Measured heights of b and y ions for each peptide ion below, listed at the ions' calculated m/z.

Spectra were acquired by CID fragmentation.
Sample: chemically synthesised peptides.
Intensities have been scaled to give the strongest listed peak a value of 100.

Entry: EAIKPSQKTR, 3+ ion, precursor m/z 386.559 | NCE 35
    175.119 (24) (y1)
    201.087 (3) (b2)
    221.637 (2) (b4 2+)
    266.664 (1) (y4 2+)
    270.163 (1) (b5 2+)
    276.167 (1) (y2)
    310.180 (1) (y5 2+)
    313.679 (7) (b6 2+)
    404.262 (3) (y3)
    441.756 (1) (b8 2+)
    442.266 (2) (b4)
    479.296 (4) (y8 2+)
    492.280 (12) (b9 2+)
    514.814 (100) (y9 2+)
    532.320 (17) (y4)
    539.319 (1) (b5)
    619.352 (1) (y5)
    626.351 (1) (b6)
    716.405 (1) (y6)
    754.409 (1) (b7)

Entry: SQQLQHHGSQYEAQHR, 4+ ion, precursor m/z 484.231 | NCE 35
    147.417 (1) (y3 3+)
    156.593 (3) (y2 2+)
    171.096 (2) (y4 3+)
    175.119 (12) (y1)
    214.110 (3) (y5 3+)
    216.098 (59) (b2)
    220.622 (5) (y3 2+)
    256.140 (37) (y4 2+)
    268.465 (1) (y6 3+)
    306.151 (1) (b8 3+)
    312.178 (36) (y2)
    320.662 (4) (y5 2+)
    335.162 (1) (b9 3+)
    340.162 (1) (y8 3+)
    344.156 (16) (b3)
    359.169 (1) (y9 3+)
    377.848 (3) (b10 3+)
    402.193 (8) (y6 2+)
    404.855 (19) (y10 3+)
    430.212 (11) (b7 2+)
    432.202 (2) (b11 3+)
    440.236 (60) (y3)
    450.541 (35) (y11 3+)
    458.723 (57) (b8 2+)
    466.223 (20) (y7 2+)
    493.228 (7) (y12 3+)
    502.239 (4) (b9 2+)
    509.739 (5) (y8 2+)
    511.274 (99) (y4)
    530.922 (100) (y13 3+)
    538.249 (35) (y9 2+)
    541.582 (2) (b14 3+)
    566.268 (72) (b10 2+)
    585.299 (2) (b5)
    587.268 (7) (b15 3+)
    606.779 (32) (y10 2+)
    616.295 (3) (y15 3+)
    640.316 (35) (y5)
    647.800 (99) (b11 2+)
    675.308 (16) (y11 2+)
    712.321 (90) (b12 2+)
    722.358 (7) (b6)
    739.338 (11) (y12 2+)
    747.840 (23) (b13 2+)
    795.880 (1) (y13 2+)
    803.379 (12) (y6)
    811.869 (10) (b14 2+)
    859.417 (1) (b7)
    859.909 (1) (y14 2+)
    916.438 (1) (b8)
    931.438 (1) (y7)
    1003.470 (1) (b9)
    1018.470 (1) (y8)
    1075.492 (1) (y9)
    1212.550 (1) (y10)

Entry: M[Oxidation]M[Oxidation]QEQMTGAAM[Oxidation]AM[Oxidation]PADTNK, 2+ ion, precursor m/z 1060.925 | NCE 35
    362.203 (2) (y3)
    477.230 (15) (y4)
    541.236 (4) (y10 2+)
    548.267 (6) (y5)
    552.179 (2) (b4)
    645.320 (100) (y6)
    680.238 (3) (b5)
    785.339 (6) (y15 2+)
    792.356 (19) (y7)
    811.278 (12) (b6)
    863.393 (15) (y8)
    912.326 (6) (b7)
    913.890 (13) (y17 2+)
    969.347 (7) (b8)
    987.407 (2) (y18 2+)
    1010.428 (19) (y9)
    1040.385 (5) (b9)
    1081.465 (12) (y10)
    1111.422 (2) (b10)
    1209.524 (9) (y12)
    1258.457 (5) (b11)
    1310.572 (10) (y13)
    1329.494 (3) (b12)
    1441.612 (2) (y14)
    1476.530 (32) (b13)
    1569.671 (4) (y15)
    1644.620 (12) (b15)
    1759.646 (7) (b16)

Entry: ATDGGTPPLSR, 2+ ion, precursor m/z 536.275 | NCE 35
    173.092 (3) (b2)
    175.119 (1) (y1)
    262.151 (2) (y2)
    285.174 (1) (y5 2+)
    288.119 (2) (b3)
    335.698 (1) (y6 2+)
    345.140 (3) (b4)
    364.208 (1) (y7 2+)
    375.235 (1) (y3)
    402.162 (4) (b5)
    450.233 (6) (y9 2+)
    472.288 (5) (y4)
    500.757 (4) (y10 2+)
    503.210 (32) (b6)
    569.341 (100) (y5)
    600.262 (1) (b7)
    670.388 (11) (y6)
    697.315 (1) (b8)
    727.410 (8) (y7)
    784.431 (10) (y8)
    810.399 (3) (b9)
    897.431 (2) (b10)
    899.458 (14) (y9)
    1000.506 (1) (y10)

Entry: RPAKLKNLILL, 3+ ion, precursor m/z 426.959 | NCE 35
    132.102 (3) (y1)
    227.150 (1) (b4 2+)
    245.186 (9) (y2)
    254.161 (1) (b2)
    283.692 (1) (b5 2+)
    325.198 (1) (b3)
    347.740 (1) (b6 2+)
    357.250 (1) (y6 2+)
    358.270 (1) (y3)
    404.761 (1) (b7 2+)
    413.792 (1) (y7 2+)
    453.293 (1) (b4)
    461.303 (3) (b8 2+)
    471.354 (1) (y4)
    513.358 (1) (y9 2+)
    517.845 (64) (b9 2+)
    566.377 (3) (b5)
    574.387 (100) (b10 2+)
    585.397 (1) (y5)
    694.472 (1) (b6)
    713.492 (1) (y6)
    808.515 (1) (b7)
    826.576 (1) (y7)
    921.599 (1) (b8)
    1034.683 (1) (b9)

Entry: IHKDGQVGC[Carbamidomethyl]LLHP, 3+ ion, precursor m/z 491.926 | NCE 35
    190.126 (1) (b3 2+)
    240.152 (3) (y4 2+)
    251.150 (31) (b2)
    253.130 (7) (y2)
    276.150 (6) (b5 2+)
    320.168 (5) (y5 2+)
    340.180 (4) (b6 2+)
    366.214 (5) (y3)
    379.245 (5) (b3)
    389.714 (25) (b7 2+)
    398.213 (11) (y7 2+)
    418.225 (8) (b8 2+)
    462.242 (6) (y8 2+)
    479.298 (8) (y4)
    494.272 (1) (b4)
    498.240 (2) (b9 2+)
    551.294 (4) (b5)
    554.782 (19) (b10 2+)
    611.324 (33) (b11 2+)
    612.314 (75) (y11 2+)
    639.328 (9) (y5)
    679.854 (100) (b12 2+)
    680.843 (32) (y12 2+)
    696.350 (36) (y6)
    778.421 (3) (b7)
    795.418 (7) (y7)
    835.442 (3) (b8)
    923.477 (1) (y8)
    980.498 (1) (y9)
    995.473 (1) (b9)
    1095.525 (1) (y10)
    1108.557 (5) (b10)
    1221.641 (1) (b11)
    1223.620 (1) (y11)